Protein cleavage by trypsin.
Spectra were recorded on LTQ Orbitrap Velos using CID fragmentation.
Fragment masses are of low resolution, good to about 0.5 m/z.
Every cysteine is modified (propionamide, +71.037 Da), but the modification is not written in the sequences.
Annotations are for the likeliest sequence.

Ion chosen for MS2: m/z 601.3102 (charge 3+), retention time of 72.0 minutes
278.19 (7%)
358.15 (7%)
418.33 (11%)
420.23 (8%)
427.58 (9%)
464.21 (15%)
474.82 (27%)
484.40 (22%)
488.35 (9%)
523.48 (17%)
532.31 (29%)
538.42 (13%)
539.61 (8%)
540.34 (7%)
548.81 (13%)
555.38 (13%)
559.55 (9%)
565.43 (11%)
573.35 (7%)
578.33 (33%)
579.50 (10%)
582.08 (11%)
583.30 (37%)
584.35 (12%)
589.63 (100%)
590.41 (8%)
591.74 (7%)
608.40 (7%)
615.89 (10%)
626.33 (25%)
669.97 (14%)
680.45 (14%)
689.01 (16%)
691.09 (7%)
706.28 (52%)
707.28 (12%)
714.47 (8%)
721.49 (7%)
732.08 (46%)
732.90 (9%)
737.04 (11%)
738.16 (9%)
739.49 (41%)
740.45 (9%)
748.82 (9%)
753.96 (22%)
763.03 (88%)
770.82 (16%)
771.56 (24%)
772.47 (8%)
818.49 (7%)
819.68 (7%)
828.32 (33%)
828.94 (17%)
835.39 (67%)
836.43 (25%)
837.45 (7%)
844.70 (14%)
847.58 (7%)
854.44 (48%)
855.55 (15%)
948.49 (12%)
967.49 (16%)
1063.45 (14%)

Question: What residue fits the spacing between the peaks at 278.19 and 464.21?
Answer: The spacing of 186.02 matches tryptophan (W), whose residue mass is 186.08.

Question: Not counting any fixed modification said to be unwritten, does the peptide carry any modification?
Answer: Nope.

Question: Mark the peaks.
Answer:
y2: 278.19
y3: 464.21
y4: 578.33
y5: 706.28
y6: 835.39
y6(2+): 418.33
y7: 948.49
y7(2+): 474.82
y8: 1063.45
y8(2+): 532.31
y11(2+): 689.01
b5: 555.38
b6: 626.33
b7: 739.49
b8: 854.44
b9: 967.49
b9(2+): 484.40
b10(2+): 548.81
b12(2+): 669.97
b13(2+): 763.03
b14(2+): 828.32
b6-H2O: 608.40
b7-H2O: 721.49
b13-H2O(2+): 753.96
y4 iso1: 579.50
y5 iso1: 707.28
b7 iso1: 740.45
y6 iso1: 836.43
b8 iso1: 855.55

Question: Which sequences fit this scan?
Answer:
1) QLALEAIDIEQNWMK - very strong